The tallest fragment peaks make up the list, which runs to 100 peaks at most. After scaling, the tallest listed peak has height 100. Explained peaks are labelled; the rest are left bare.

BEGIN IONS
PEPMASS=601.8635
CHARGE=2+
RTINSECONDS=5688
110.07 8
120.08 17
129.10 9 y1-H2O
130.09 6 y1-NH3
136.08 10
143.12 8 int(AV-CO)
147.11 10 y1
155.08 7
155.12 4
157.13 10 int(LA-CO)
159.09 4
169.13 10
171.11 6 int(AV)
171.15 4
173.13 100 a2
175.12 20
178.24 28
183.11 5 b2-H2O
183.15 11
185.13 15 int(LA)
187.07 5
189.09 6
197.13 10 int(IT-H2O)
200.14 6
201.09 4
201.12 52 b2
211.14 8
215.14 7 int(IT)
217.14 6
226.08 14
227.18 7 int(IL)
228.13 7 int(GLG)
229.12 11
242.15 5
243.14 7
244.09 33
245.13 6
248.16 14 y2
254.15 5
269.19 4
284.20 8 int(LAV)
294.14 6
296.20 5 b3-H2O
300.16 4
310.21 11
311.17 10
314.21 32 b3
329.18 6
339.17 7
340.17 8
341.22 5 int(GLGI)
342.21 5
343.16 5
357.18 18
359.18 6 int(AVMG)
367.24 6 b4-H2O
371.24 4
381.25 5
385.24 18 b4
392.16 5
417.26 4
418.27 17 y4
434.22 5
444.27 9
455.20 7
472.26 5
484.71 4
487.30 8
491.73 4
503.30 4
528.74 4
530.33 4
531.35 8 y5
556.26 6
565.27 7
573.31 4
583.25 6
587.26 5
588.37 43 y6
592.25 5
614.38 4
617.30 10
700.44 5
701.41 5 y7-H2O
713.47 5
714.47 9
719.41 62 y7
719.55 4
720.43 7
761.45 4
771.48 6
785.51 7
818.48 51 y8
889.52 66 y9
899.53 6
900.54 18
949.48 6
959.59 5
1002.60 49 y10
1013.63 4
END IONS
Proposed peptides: {"SILAVMGLGITK": "firm"}
Mass error: +1.7 ppm | Backbone bonds with an ion: 9 of 11 | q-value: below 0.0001 | Taxon: Moorella thermoacetica | Measured neutral mass: 1201.712 Da | Order not shown by the fragments: S1-I2, G9-I10

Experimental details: Sample origin: Moorella thermoacetica ATCC 39073. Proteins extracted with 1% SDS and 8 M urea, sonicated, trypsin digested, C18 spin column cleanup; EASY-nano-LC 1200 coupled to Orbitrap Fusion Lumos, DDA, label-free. Sample conditions: strain: ATCC 39073. The enzyme used for digestion was trypsin. The instrument in this experiment was Orbitrap Fusion Lumos; ions were fragmented by HCD.